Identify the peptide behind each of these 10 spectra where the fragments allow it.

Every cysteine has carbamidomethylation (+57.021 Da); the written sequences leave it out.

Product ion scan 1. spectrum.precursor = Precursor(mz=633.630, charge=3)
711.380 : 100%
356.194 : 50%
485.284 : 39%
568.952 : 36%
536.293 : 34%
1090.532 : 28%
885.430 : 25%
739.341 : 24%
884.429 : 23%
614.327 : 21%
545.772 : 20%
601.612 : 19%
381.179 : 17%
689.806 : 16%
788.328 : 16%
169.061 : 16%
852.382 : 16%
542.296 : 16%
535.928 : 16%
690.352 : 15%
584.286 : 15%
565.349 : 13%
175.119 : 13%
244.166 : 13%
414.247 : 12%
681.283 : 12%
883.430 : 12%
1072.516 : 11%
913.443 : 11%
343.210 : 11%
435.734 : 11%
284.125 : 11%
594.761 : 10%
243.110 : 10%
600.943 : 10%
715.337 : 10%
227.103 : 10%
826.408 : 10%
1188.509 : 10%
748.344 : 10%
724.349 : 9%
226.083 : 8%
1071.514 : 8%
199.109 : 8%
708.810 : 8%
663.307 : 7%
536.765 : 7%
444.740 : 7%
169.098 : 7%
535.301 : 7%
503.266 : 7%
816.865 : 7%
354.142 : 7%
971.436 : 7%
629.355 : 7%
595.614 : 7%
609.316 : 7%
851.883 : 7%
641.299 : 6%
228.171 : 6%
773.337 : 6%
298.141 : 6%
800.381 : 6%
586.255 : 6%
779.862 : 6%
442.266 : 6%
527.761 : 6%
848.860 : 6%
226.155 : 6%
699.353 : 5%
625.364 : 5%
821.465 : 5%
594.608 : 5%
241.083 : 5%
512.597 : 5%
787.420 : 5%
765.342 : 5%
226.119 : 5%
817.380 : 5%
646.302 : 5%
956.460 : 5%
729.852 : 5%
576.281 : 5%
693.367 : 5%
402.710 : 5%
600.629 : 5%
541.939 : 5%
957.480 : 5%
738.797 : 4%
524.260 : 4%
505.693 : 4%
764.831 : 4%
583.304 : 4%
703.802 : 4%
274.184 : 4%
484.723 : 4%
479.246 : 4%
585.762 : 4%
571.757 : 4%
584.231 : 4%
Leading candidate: KRAGS[Phospho]FTGTSDPEAAPAR (0.70) / KRAGSFT[Phospho]GTSDPEAAPAR (0.25) / KRAGSFTGT[Phospho]SDPEAAPAR (0.05)
The peaks do not settle the modification site.
Ion assignments, taking the likeliest candidate:
m/z 175.12: y1 +R
m/z 343.21: y3 +PA
m/z 414.25: y4 +A
m/z 485.28: y5 +A
m/z 614.33: y6 +E
m/z 711.38: y7 +P
m/z 356.19: y7 2+
m/z 826.41: y8 +D
m/z 913.44: y9 +S
m/z 1071.51: y11 +GT
m/z 1188.51: b11
m/z 594.76: b11 2+
m/z 693.37: y7-H2O
m/z 629.36: b6-H3PO4
m/z 787.42: b8-H3PO4
m/z 444.74: b9-H3PO4 2+
m/z 484.72: b9-H2O 2+
m/z 1090.53: b11-H3PO4
m/z 545.77: b11-H3PO4 2+
m/z 729.85: b15-H3PO4 2+
m/z 298.14: internal PEA

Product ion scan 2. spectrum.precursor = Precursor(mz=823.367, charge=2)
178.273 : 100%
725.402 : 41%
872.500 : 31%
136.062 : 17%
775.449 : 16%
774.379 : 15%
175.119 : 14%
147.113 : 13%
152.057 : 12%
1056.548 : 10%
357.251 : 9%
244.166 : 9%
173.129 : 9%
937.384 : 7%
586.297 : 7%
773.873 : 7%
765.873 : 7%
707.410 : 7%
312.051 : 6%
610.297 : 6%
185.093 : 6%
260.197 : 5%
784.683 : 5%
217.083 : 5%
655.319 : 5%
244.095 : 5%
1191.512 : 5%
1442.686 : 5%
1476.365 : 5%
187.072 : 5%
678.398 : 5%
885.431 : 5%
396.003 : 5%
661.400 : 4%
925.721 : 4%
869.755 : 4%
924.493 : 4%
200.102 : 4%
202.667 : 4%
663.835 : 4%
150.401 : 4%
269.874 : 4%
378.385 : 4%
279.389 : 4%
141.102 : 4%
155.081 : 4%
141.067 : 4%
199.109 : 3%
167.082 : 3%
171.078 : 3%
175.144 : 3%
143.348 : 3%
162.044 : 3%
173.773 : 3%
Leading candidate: FSEQDS[Phospho]PPPSHPLK (0.90) / FS[Phospho]EQDSPPPSHPLK (0.05)
The peaks do not settle the modification site.
Ion assignments, taking the likeliest candidate:
m/z 147.11: y1 +K
m/z 260.20: y2 +L
m/z 357.25: y3 +P
m/z 678.40: y6 +PSH
m/z 775.45: y7 +P
m/z 872.50: y8 +P
m/z 1056.55: y10-H3PO4
m/z 1191.51: b11-H3PO4
m/z 774.38: prec-H3PO4 2+

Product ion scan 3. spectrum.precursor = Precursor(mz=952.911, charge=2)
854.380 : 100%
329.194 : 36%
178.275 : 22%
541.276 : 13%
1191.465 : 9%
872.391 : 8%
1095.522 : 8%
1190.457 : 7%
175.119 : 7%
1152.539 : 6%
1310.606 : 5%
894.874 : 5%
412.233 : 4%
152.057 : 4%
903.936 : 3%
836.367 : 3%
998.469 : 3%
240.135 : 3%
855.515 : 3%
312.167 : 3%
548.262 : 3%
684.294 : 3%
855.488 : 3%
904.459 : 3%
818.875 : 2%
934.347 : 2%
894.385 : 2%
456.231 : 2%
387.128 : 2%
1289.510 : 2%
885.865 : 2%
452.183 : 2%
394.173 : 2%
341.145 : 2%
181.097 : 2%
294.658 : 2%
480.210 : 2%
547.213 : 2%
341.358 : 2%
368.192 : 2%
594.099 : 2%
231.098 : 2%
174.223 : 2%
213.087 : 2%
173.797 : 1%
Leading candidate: unknown

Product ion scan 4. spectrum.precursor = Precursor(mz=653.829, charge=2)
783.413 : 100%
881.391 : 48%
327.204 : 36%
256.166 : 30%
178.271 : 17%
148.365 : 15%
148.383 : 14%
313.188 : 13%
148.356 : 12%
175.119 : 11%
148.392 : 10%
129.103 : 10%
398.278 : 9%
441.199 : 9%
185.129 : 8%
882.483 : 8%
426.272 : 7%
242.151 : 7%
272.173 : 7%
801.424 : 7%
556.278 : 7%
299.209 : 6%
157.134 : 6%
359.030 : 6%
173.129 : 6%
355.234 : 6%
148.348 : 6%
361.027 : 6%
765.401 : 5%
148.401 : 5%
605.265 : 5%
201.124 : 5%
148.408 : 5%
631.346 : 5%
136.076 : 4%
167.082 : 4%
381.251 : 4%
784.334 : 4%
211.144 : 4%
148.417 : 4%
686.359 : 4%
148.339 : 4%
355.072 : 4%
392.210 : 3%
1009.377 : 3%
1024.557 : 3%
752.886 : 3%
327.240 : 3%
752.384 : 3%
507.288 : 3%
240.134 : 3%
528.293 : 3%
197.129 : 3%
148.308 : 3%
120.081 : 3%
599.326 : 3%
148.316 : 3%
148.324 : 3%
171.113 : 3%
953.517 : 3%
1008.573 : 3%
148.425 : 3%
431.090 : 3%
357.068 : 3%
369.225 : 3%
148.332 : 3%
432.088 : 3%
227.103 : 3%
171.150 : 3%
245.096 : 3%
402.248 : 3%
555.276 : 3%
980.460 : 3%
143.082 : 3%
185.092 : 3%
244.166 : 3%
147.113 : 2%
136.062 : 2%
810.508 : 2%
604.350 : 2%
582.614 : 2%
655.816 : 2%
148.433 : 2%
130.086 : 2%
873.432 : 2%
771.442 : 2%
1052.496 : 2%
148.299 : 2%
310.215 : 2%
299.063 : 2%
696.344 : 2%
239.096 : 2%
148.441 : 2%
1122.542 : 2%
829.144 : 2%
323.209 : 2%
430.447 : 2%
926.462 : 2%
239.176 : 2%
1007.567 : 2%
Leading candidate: ALAAVPSAGS[Phospho]VQR (0.85) / ALAAVPS[Phospho]AGSVQR (0.10)
The peaks do not settle the modification site.
Ion assignments, taking the likeliest candidate:
m/z 175.12: y1 +R
m/z 402.25: y3 +VQ
m/z 784.33: y7
m/z 881.39: y8 +P
m/z 441.20: y8 2+
m/z 980.46: y9 +V
m/z 1122.54: y11 +AA
m/z 185.13: b2 +AL
m/z 256.17: b3 +A
m/z 327.20: b4 +A
m/z 426.27: b5 +V
m/z 528.29: y5-H3PO4
m/z 599.33: y6-H3PO4
m/z 686.36: y7-H3PO4
m/z 783.41: y8-H3PO4
m/z 392.21: y8-H3PO4 2+
m/z 882.48: y9-H3PO4
m/z 953.52: y10-H3PO4
m/z 1024.56: y11-H3PO4
m/z 157.13: a2
m/z 299.21: a4
m/z 398.28: a5
m/z 143.08: internal AA
m/z 167.08: internal PS-H2O
m/z 171.11: internal AV
m/z 185.09: internal PS
m/z 197.13: internal VP
m/z 242.15: internal AAV
m/z 355.23: internal LAAV

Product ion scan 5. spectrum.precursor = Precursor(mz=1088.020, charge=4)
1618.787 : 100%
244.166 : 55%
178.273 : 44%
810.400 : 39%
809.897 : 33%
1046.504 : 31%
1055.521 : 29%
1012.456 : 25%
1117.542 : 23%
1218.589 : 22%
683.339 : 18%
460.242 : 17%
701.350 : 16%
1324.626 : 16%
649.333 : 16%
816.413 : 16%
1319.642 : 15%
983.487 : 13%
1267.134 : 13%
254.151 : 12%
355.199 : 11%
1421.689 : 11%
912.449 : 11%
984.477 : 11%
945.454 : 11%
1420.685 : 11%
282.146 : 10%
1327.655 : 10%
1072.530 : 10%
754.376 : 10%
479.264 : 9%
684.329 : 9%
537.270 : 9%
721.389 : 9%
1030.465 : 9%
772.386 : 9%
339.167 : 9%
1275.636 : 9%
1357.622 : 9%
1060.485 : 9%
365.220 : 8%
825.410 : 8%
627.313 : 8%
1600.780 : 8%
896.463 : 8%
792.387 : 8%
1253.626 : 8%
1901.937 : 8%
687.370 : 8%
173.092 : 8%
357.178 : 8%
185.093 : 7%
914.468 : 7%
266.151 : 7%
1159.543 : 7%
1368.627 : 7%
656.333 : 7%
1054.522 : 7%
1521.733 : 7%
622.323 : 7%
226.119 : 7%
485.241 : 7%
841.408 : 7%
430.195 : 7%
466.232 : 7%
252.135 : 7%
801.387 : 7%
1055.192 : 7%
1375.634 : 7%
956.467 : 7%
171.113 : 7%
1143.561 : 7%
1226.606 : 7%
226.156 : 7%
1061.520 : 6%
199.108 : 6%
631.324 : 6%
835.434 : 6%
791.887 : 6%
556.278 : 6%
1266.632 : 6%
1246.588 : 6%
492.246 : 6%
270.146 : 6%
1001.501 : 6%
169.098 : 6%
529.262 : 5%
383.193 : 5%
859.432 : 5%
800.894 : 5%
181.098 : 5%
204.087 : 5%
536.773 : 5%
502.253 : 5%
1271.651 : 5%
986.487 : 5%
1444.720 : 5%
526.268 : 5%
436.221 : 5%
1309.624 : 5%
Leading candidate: ATVSENVAASAAATTPATSPPAVNTS[Phospho]PSVPTTTTATEEQVSEPK (0.55) / ATVSENVAASAAATTPATS[Phospho]PPAVNTSPSVPTTTTATEEQVSEPK (0.15) / ATVSENVAASAAATTPATSPPAVNT[Phospho]SPSVPTTTTATEEQVSEPK (0.10)
The peaks do not settle the modification site.
Ion assignments, taking the likeliest candidate:
m/z 244.17: y2 +PK
m/z 460.24: y4 +SE
m/z 687.37: y6 +QV
m/z 816.41: y7 +E
m/z 945.45: y8 +E
m/z 1046.50: y9 +T
m/z 1117.54: y10 +A
m/z 1218.59: y11 +T
m/z 1319.64: y12 +T
m/z 1420.69: y13 +T
m/z 1521.73: y14 +T
m/z 1618.79: y15 +P
m/z 809.90: y15 2+
m/z 859.43: y16 2+ +V
m/z 1901.94: y18 +PS
m/z 1324.63: y25 2+
m/z 173.09: b2 +AT
m/z 701.35: b7
m/z 772.39: b8 +A
m/z 1001.50: b11 +ASA
m/z 1072.53: b12 +A
m/z 1143.56: b13 +A
m/z 226.16: y2-H2O
m/z 355.20: y3-H2O
m/z 1600.78: y15-H2O
m/z 800.89: y15-H2O 2+
m/z 801.39: y15-NH3 2+
m/z 1275.64: y25-H3PO4 2+
m/z 254.15: b3-H2O
m/z 683.34: b7-H2O
m/z 684.33: b7-NH3
m/z 754.38: b8-H2O
m/z 825.41: b9-H2O
m/z 912.45: b10-H2O
m/z 983.49: b11-H2O
m/z 1054.52: b12-H2O
m/z 1226.61: b14-H2O
m/z 1327.66: b15-H2O
m/z 169.10: internal PA
m/z 171.11: internal VA
m/z 181.10: internal TP-H2O
m/z 185.09: internal SP
m/z 199.11: internal TP
m/z 252.14: internal TPA-H2O
m/z 266.15: internal PPA
m/z 270.15: internal TPA
m/z 282.15: internal SPP
m/z 339.17: internal EQV-H2O
m/z 357.18: internal EQV
m/z 365.22: internal PPAV
m/z 383.19: internal TSPP
m/z 430.20: internal VSEN
m/z 479.26: internal PPAVN
m/z 502.25: internal PTTTT
m/z 810.40: y15 2+ isotope
m/z 984.48: b11-H2O isotope
m/z 1421.69: y13 isotope

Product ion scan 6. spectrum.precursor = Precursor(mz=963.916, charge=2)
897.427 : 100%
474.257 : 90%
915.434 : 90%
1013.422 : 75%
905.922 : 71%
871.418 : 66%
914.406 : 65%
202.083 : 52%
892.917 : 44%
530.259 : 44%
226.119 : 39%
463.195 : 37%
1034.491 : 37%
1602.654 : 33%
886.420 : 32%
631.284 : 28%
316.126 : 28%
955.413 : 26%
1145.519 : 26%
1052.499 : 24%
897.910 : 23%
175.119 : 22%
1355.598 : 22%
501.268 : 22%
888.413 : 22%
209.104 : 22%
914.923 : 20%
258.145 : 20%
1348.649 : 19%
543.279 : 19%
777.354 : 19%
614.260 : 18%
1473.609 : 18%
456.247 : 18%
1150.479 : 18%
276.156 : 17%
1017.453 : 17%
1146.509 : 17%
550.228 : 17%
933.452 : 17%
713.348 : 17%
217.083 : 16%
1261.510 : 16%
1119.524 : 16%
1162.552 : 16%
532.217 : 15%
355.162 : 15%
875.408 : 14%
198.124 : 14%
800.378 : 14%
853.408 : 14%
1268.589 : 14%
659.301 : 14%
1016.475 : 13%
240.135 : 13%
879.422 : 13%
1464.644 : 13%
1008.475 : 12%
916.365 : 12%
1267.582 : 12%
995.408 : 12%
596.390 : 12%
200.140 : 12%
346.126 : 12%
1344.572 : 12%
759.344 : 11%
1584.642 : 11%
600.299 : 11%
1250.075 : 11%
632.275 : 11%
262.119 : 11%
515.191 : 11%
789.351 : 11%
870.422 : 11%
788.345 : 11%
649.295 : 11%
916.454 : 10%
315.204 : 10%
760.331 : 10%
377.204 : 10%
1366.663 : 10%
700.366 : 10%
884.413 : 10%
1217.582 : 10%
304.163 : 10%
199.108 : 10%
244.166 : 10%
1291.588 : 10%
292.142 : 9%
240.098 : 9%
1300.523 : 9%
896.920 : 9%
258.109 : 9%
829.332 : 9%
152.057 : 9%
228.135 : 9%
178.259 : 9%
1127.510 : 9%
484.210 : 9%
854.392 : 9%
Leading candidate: NSNFSVQHPSSTS[Phospho]PTEK (0.95)
Ion assignments:
m/z 276.16: y2 +EK
m/z 377.20: y3 +T
m/z 474.26: y4 +P
m/z 829.33: y7 +STS[Phospho]
m/z 916.37: y8 +S
m/z 1013.42: y9 +P
m/z 1150.48: y10 +H
m/z 1464.64: y13 +SVQ
m/z 202.08: b2 +NS
m/z 316.13: b3 +N
m/z 463.20: b4 +F
m/z 550.23: b5 +S
m/z 649.30: b6 +V
m/z 777.35: b7 +Q
m/z 914.41: b8 +H
m/z 258.15: y2-H2O
m/z 456.25: y4-H2O
m/z 543.28: y5-H3PO4
m/z 995.41: y9-H2O
m/z 1052.50: y10-H3PO4
m/z 1261.51: y11-NH3
m/z 1366.66: y13-H3PO4
m/z 532.22: b5-H2O
m/z 631.28: b6-H2O
m/z 632.28: b6-NH3
m/z 759.34: b7-H2O
m/z 760.33: b7-NH3
m/z 1355.60: b13-H3PO4
m/z 886.42: a8
m/z 914.92: prec-H3PO4 2+
m/z 955.41: prec-NH3 2+
m/z 199.11: internal PT
m/z 200.14: internal VQ-CO
m/z 228.14: internal VQ
m/z 262.12: internal NF

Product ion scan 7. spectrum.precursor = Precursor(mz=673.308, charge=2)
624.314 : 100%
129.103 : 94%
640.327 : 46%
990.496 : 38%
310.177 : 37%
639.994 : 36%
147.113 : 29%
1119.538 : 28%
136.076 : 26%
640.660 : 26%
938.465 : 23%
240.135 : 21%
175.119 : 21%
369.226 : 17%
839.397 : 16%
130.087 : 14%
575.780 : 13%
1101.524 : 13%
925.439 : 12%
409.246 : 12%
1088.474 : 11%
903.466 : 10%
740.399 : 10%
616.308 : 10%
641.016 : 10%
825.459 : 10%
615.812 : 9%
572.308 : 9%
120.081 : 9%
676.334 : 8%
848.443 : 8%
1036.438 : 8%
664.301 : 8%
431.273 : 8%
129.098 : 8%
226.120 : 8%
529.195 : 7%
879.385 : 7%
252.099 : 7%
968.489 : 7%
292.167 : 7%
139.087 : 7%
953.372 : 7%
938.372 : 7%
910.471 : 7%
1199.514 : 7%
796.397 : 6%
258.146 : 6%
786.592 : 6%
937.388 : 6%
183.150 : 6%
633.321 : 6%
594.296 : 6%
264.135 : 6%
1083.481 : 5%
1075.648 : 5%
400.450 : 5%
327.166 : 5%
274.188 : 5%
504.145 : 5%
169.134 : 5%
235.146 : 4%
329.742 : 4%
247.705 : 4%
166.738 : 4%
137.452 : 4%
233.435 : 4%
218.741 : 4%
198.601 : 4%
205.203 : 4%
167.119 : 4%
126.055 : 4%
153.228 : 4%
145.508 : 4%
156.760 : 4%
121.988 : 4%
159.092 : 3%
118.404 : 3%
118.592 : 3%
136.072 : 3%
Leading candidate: KESYS[Phospho]VYVYK (0.95) / KES[Phospho]YSVYVYK (0.05)
The peaks do not settle the modification site.
Ion assignments, taking the likeliest candidate:
m/z 147.11: y1 +K
m/z 310.18: y2 +Y
m/z 409.25: y3 +V
m/z 572.31: y4 +Y
m/z 1088.47: y8
m/z 258.15: b2 +KE
m/z 1036.44: b8
m/z 1199.51: b9 +Y
m/z 129.10: y1-H2O
m/z 130.09: y1-NH3
m/z 292.17: y2-H2O
m/z 740.40: y6-H3PO4
m/z 903.47: y7-H3PO4
m/z 990.50: y8-H3PO4
m/z 1119.54: y9-H3PO4
m/z 240.14: b2-H2O
m/z 327.17: b3-H2O
m/z 676.33: b6-H3PO4
m/z 839.40: b7-H3PO4
m/z 938.47: b8-H3PO4
m/z 1101.52: b9-H3PO4
m/z 664.30: prec-H2O 2+
m/z 136.08: imm. Y

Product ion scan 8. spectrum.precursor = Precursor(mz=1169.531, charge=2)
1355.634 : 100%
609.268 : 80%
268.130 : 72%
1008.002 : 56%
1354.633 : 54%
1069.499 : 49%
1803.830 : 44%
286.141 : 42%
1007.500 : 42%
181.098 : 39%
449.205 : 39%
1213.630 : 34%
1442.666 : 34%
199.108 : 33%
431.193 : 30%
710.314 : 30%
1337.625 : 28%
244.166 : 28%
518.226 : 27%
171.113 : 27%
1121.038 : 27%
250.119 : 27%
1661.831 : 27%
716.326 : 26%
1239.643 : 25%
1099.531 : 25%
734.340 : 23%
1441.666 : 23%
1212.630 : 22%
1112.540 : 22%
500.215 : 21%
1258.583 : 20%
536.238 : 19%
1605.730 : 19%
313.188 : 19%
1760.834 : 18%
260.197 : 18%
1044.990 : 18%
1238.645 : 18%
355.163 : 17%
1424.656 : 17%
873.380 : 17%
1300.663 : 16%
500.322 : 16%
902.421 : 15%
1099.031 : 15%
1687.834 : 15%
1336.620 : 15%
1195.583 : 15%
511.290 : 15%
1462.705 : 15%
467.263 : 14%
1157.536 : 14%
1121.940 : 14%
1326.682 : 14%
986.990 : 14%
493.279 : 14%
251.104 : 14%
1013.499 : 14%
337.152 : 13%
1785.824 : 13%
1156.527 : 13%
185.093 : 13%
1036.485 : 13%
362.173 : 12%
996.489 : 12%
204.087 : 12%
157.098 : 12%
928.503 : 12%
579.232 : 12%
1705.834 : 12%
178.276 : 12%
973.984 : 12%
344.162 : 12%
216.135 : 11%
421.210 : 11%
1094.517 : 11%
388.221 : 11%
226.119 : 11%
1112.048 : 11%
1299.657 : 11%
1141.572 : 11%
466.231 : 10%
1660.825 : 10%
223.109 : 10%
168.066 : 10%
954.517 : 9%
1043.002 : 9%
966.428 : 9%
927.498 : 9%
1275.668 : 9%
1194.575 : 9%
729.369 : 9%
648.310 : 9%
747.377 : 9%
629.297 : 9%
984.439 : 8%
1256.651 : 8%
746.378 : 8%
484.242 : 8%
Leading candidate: YSPTSPTYSPTSPVYTPTS[Phospho]PK (0.98)
Ion assignments:
m/z 244.17: y2 +PK
m/z 609.27: y5 +PTS[Phospho]
m/z 710.31: y6 +T
m/z 873.38: y7 +Y
m/z 1069.50: y9 +PV
m/z 1156.53: y10 +S
m/z 629.30: y11 2+ +T
m/z 1354.63: y12 +P
m/z 1441.67: y13 +S
m/z 251.10: b2 +YS
m/z 449.21: b4 +PT
m/z 536.24: b5 +S
m/z 734.34: b7 +PT
m/z 984.44: b9 +YS
m/z 313.19: y3-H3PO4
m/z 511.29: y5-H3PO4
m/z 1256.65: y12-H3PO4
m/z 1336.62: y12-H2O
m/z 431.19: b4-H2O
m/z 518.23: b5-H2O
m/z 716.33: b7-H2O
m/z 966.43: b9-H2O
m/z 223.11: a2
m/z 421.21: a4
m/z 268.13: internal SPT-H2O
m/z 286.14: internal SPT
m/z 344.16: internal PTY-H2O
m/z 362.17: internal PTY
m/z 484.24: internal PTSPT
m/z 1157.54: y10 isotope
m/z 1442.67: y13 isotope

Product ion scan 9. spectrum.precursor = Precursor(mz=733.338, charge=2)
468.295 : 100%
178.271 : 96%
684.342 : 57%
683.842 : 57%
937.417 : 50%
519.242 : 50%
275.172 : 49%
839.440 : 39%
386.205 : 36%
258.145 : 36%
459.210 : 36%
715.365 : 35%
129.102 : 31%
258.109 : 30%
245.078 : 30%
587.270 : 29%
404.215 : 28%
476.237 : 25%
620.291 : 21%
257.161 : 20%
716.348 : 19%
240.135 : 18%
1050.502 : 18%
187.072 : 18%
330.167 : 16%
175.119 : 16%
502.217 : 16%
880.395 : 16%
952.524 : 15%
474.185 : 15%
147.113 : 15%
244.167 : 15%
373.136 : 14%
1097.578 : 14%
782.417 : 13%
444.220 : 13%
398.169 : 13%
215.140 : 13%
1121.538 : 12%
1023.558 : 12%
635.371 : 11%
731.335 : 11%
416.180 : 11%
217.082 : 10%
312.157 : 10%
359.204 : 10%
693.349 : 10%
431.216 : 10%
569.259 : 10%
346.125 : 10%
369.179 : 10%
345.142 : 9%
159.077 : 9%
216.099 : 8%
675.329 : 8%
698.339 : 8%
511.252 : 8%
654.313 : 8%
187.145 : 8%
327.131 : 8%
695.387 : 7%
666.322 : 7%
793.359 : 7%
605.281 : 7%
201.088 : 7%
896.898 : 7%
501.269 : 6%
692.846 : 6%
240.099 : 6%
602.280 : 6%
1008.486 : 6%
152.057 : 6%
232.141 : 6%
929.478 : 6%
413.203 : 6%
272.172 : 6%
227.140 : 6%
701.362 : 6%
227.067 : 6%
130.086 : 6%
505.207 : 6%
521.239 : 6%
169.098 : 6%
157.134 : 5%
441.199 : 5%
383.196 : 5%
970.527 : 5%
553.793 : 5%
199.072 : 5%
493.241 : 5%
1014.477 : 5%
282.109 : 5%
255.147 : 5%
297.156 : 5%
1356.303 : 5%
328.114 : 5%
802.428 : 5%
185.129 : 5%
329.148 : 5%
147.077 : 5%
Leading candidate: SAGEALGSSGT[Phospho]PPVR (0.70) / SAGEALGSS[Phospho]GTPPVR (0.25)
The peaks do not settle the modification site.
Ion assignments, taking the likeliest candidate:
m/z 175.12: y1 +R
m/z 468.30: y4 +PPV
m/z 793.36: y7 +SGT[Phospho]
m/z 880.40: y8 +S
m/z 937.42: y9 +G
m/z 1050.50: y10 +L
m/z 1121.54: y11 +A
m/z 159.08: b2 +SA
m/z 216.10: b3 +G
m/z 345.14: b4 +E
m/z 416.18: b5 +A
m/z 257.16: y2-NH3
m/z 695.39: y7-H3PO4
m/z 782.42: y8-H3PO4
m/z 839.44: y9-H3PO4
m/z 952.52: y10-H3PO4
m/z 1023.56: y11-H3PO4
m/z 327.13: b4-H2O
m/z 398.17: b5-H2O
m/z 511.25: b6-H2O
m/z 240.10: internal AGE-H2O
m/z 240.14: internal LGS-H2O
m/z 258.11: internal AGE
m/z 258.15: internal LGS
m/z 329.15: internal AGEA

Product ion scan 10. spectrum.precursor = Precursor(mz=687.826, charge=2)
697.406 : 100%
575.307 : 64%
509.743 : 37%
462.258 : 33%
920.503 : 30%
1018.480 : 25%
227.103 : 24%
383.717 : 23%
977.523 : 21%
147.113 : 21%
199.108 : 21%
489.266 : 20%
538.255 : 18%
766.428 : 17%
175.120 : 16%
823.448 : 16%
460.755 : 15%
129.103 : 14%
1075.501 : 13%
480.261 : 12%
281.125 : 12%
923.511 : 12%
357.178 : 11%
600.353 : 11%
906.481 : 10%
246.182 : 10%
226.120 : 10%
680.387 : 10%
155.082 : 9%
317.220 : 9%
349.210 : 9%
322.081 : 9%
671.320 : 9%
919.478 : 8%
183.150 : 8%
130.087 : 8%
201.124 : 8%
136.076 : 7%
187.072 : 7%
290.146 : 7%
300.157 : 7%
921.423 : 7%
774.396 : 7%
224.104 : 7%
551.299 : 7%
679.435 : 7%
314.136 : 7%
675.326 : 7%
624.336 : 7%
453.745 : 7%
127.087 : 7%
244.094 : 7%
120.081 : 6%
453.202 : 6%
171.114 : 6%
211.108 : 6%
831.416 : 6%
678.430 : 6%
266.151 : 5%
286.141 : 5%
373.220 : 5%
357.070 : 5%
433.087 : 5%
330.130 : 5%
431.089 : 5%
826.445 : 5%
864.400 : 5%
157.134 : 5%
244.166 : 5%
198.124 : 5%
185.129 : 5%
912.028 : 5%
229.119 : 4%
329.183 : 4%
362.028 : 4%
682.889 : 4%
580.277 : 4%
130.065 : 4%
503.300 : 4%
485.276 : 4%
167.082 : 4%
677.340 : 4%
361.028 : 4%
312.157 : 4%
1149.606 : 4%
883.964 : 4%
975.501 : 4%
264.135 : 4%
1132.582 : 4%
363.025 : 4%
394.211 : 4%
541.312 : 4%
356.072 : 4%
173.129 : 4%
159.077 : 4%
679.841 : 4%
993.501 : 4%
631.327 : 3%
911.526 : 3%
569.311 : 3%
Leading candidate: ADLGPGS[Phospho]PPWAVK (0.99)
Ion assignments:
m/z 147.11: y1 +K
m/z 246.18: y2 +V
m/z 317.22: y3 +A
m/z 503.30: y4 +W
m/z 600.35: y5 +P
m/z 697.41: y6 +P
m/z 349.21: y6 2+
m/z 864.40: y7 +S[Phospho]
m/z 921.42: y8 +G
m/z 1018.48: y9 +P
m/z 509.74: y9 2+
m/z 1075.50: y10 +G
m/z 538.26: y10 2+
m/z 187.07: b2 +AD
m/z 300.16: b3 +L
m/z 357.18: b4 +G
m/z 129.10: y1-H2O
m/z 130.09: y1-NH3
m/z 766.43: y7-H3PO4
m/z 383.72: y7-H3PO4 2+
m/z 823.45: y8-H3PO4
m/z 920.50: y9-H3PO4
m/z 460.76: y9-H3PO4 2+
m/z 977.52: y10-H3PO4
m/z 489.27: y10-H3PO4 2+
m/z 580.28: b7-H3PO4
m/z 159.08: a2
m/z 329.18: a4
m/z 127.09: internal GP-CO
m/z 155.08: internal GP
m/z 171.11: internal LG
m/z 201.12: internal DL-CO
m/z 229.12: internal DL
m/z 286.14: internal DLG
m/z 322.08: internal PGS[Phospho]
m/z 551.30: internal PPWAV

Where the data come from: Organisms in this study: Saccharomyces cerevisiae and Homo sapiens. Spectra were acquired on Orbitrap Fusion Lumos.